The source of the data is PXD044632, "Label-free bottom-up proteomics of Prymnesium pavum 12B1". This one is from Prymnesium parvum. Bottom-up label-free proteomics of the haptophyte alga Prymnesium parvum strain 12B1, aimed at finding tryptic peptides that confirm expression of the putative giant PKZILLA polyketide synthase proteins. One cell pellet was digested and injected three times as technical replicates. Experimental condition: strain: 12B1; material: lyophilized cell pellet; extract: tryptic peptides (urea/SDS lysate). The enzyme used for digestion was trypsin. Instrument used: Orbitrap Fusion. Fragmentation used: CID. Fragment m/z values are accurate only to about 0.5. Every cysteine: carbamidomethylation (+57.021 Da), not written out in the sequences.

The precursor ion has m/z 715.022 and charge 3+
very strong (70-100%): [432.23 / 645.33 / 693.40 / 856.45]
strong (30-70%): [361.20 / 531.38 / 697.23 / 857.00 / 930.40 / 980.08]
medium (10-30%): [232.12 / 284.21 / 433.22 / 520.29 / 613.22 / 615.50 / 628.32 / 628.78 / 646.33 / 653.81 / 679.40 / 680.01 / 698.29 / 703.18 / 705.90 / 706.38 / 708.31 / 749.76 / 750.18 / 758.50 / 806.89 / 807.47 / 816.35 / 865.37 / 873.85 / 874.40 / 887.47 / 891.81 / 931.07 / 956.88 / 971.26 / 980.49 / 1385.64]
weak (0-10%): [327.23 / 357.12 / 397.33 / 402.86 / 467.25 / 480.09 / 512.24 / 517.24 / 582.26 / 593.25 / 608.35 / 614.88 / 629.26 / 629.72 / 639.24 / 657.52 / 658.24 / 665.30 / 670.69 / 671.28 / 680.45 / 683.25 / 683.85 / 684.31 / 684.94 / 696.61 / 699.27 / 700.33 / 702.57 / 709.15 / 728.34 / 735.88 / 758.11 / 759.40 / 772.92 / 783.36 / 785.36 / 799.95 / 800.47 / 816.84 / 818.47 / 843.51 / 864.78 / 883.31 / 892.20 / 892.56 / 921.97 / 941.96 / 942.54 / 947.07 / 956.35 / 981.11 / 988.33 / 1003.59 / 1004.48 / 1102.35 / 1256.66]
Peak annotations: 232.12 -> y2; 284.21 -> b3; 361.20 -> y3; 397.33 -> b4; 432.23 -> y4; 433.22 -> y4 isotope; 512.24 -> b5; 531.38 -> y5; 593.25 -> b11²⁺; 615.50 -> y11²⁺; 628.32 -> y6-NH3; 628.78 -> b12²⁺; 645.33 -> y6; 646.33 -> y6 isotope; 653.81 -> y18³⁺; 680.01 -> y12²⁺; 684.31 -> b13-H2O²⁺; 693.40 -> b13²⁺; 708.31 -> y13²⁺; 728.34 -> b7; 750.18 -> b14²⁺; 758.50 -> y7; 759.40 -> y7 isotope; 772.92 -> y14²⁺; 785.36 -> b8; 806.89 -> b15²⁺; 816.35 -> y15²⁺; 856.45 -> b16²⁺; 873.85 -> y16²⁺; 887.47 -> y8; 892.20 -> b17²⁺; 930.40 -> y17²⁺; 956.88 -> b18²⁺; 980.08 -> y18²⁺; 1256.66 -> b12; 1385.64 -> b13
Best candidate: ALVLDSEGERDAEINVAEGR - 99%
PTMs: none
Molecular formula: C88H147N27O35
Theoretical neutral mass: 2142.0553 Da
Matched intensity: 59%
Bonds covered: 16 of 19
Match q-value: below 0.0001
Neutral mass: 2142.044 Da
Order not shown by the fragments: A1-L2, R10-D11, G19-R20